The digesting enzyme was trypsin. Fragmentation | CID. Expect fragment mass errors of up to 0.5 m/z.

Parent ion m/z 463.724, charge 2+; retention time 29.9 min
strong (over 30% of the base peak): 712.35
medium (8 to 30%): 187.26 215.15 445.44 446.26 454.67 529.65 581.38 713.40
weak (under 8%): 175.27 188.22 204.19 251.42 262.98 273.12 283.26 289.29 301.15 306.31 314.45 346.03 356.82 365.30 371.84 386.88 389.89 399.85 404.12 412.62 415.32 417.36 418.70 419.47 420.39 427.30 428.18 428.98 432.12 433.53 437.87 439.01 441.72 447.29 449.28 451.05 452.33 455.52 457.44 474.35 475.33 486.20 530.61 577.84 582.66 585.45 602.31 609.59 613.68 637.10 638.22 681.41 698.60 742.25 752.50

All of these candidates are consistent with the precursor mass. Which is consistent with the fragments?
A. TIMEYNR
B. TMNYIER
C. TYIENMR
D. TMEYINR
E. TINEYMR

Best fit: A
Matched b and y ions by option: 11 for A, 3 for B, 4 for C, 5 for D and 6 for E.

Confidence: 0.95
Peaks accounted for: 712.35 (y5) | 187.26 (a2) | 713.40 (y5 13C) | 454.67 (prec-H2O^2) | 215.15 (b2) | 581.38 (y4) | 452.33 (y3) | 356.82 (y5^2) | 457.44 (b4-H2O) | 475.33 (b4) | 289.29 (y2)